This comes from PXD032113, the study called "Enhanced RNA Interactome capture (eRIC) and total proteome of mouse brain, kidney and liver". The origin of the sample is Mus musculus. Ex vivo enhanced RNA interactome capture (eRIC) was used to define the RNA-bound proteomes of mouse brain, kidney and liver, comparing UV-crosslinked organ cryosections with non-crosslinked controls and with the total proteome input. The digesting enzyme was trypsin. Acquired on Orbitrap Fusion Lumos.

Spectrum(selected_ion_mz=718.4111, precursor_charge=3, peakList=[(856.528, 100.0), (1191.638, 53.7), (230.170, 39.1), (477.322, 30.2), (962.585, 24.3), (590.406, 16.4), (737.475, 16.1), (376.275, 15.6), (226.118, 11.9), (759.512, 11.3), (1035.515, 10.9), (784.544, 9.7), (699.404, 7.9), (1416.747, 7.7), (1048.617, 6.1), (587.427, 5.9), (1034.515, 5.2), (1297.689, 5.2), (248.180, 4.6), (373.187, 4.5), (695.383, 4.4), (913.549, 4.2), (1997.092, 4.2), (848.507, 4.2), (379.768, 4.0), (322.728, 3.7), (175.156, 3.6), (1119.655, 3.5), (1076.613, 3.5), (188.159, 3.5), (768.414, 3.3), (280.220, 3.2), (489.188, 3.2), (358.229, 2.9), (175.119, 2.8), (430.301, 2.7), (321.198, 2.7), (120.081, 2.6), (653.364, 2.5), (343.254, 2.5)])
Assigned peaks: y1 at 376.275; y2 at 477.322; y3 at 590.406; y4 at 737.475; y6 at 962.585; y9 at 1297.689; b1 at 587.427; b2++ at 322.728; b4 at 856.528; b5 at 913.549; b6 at 1076.613; b7 at 1191.638; b9 at 1416.747; y5-NH3 at 848.507; a6 at 1048.617; int PQ at 226.118; int PQF at 373.187; Imm-F at 120.081; intact tag at 230.170
Proposed sequence: (tmt)-K(tmt)GPN(deam)GYDPQFITK(tmt) - 99%
Mods: a TMT 6/10/11-plex tag on the N-terminus, a TMT 6/10/11-plex tag on K1, deamidation on N4 and a TMT 6/10/11-plex tag on K13; Elemental formula: C91[13C]12H160N19[15N]3O27; Calculated mass: 2152.2137 Da; Protein: Putative helicase MOV-10 (Mov10, P23249); Position in protein: 716-728; Neutral mass: 2152.211 Da